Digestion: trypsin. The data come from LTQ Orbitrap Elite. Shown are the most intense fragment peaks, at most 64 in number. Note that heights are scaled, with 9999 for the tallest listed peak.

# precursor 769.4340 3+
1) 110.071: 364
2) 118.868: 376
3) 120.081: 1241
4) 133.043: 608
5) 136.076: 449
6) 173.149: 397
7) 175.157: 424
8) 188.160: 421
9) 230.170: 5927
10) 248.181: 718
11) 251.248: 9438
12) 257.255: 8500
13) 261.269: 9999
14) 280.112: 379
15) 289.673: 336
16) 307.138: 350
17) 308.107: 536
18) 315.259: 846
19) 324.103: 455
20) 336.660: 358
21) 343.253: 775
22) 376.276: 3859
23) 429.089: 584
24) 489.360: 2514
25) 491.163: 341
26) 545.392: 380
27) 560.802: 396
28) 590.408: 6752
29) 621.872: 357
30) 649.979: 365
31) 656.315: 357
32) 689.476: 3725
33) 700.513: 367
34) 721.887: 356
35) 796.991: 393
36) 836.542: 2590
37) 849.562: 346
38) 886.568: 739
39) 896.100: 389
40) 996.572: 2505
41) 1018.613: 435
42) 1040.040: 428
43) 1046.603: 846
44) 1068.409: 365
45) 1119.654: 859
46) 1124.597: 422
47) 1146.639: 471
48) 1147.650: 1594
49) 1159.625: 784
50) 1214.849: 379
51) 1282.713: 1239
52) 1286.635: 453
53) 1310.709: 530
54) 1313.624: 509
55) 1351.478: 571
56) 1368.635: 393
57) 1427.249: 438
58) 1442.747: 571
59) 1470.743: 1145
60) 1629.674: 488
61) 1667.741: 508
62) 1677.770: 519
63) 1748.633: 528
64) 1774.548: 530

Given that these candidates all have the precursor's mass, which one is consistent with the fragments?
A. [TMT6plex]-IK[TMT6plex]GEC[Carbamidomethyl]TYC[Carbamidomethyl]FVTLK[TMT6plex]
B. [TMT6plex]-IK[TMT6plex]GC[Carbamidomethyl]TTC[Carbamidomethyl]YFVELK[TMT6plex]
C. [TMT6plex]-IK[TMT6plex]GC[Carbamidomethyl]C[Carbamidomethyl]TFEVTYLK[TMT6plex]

A, that is, [TMT6plex]-IK[TMT6plex]GEC[Carbamidomethyl]TYC[Carbamidomethyl]FVTLK[TMT6plex]. A count of matched b and y ions gives 14 for A, 8 for B and 4 for C.

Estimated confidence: 0.99
Peak assignments:
ion	m/z
y1	376.28
y2	489.36
y3	590.41
y4	689.48
y5	836.54
y6	996.57
y7	1159.63
b1	343.25
b2	700.51
b4	886.57
b5	1046.60
b6	1147.65
b7	1310.71
b8	1470.74
a1	315.26
a5	1018.61
a6	1119.65
a7	1282.71
a8	1442.75
imm(F)	120.08
imm(C(cam))	133.04
imm(Y)	136.08
tag ion	230.17